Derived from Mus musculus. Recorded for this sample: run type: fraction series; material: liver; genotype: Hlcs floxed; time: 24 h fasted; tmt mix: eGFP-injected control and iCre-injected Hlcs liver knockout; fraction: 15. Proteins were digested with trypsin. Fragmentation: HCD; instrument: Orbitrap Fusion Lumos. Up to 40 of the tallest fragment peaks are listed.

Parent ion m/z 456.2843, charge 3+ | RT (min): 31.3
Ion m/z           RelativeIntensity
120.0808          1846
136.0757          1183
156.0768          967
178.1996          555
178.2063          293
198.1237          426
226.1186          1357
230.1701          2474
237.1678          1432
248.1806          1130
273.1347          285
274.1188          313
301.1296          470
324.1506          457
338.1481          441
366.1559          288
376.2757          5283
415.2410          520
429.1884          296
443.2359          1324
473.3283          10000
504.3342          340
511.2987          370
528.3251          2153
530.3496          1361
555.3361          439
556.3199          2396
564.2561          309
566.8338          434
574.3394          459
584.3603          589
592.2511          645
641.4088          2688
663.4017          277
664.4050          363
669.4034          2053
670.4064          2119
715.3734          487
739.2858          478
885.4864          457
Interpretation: RQSAILPQPK(+229.16) 0.99
Chemical formula: C58[13C]4H108N17[15N]O16 | Calculated mass: 1365.8295 Da | Error: +1.1 ppm | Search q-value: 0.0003 | Stretches of unproven order: R1-A4, P7-Q8
Ions assigned:
y1 376.2757
y2 473.3283
y2++ 237.1678
b4 443.2359
b5 556.3199
b6 669.4034
y3-NH3 584.3603
a4 415.2410
a5 528.3251
a6 641.4088
int PQ-CO 198.1237
int PQ 226.1186
tag ion 230.1701